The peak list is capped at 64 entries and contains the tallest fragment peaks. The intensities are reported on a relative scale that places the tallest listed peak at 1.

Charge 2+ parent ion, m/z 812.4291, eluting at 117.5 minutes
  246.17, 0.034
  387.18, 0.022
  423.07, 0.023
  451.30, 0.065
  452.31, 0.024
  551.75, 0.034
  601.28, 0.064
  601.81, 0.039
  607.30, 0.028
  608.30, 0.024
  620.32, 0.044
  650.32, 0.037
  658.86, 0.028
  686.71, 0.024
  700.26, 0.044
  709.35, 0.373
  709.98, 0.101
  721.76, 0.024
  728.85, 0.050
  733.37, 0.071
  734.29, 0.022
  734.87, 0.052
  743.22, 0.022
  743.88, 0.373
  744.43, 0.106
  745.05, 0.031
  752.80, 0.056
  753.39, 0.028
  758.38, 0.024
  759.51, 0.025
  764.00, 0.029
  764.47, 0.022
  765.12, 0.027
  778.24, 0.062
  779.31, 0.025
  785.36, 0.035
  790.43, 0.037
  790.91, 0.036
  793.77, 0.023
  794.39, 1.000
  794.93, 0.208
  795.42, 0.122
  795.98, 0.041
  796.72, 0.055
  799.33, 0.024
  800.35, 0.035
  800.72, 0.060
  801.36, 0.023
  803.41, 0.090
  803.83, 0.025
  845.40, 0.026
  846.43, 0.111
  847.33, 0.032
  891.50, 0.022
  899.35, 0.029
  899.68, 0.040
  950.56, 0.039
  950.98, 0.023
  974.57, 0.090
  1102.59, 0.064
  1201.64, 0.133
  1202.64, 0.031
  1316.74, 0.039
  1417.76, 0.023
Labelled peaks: 423.07: y4, 650.32: y6, 778.24: y7, 891.50: y8, 620.32: b2, 733.37: b3, 846.43: b4, 974.57: b5, 1102.59: b6, 1201.64: b7, 1316.74: b8, 1417.76: b9, 803.41: p-H2O²⁺, 734.29: b3 13C, 779.31: y7 13C, 847.33: b4 13C, 1202.64: b7 13C
Top hit: (tmtpro)-WELLQQVDTST
Est. probability: 0.90
PTMs: a TMTpro tag on the N-terminus
Calculated mass: 1622.8476 Da
Cleavages seen: 8 of 10
From protein: Keratin, type II cytoskeletal 1 (KRT1, P04264)
Position in protein: 212-222
Order not fixed by the main ion series: W1-E2, S10-T11

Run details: Sample source (organism): Homo sapiens. The sample: strain: Ramos; material: cells; extract: streptavidin enrichment of probe-labelled proteins (protein-directed ABPP); method: TMT multiplex, MS3, Orbitrap; multiplexed conditions: DMSO or competitors FWG-1A, FWG-1B, FWG-2A, FWG-2B (50 µM, 3 h) followed by alkyne probes FWG-3A, FWG-3B, FWG-4A, FWG-4B (10 µM, 1 h); fraction: 07. Digestion protease: trypsin. Precursors were fragmented using CID. The fragment scans are low resolution (about ±0.5 m/z).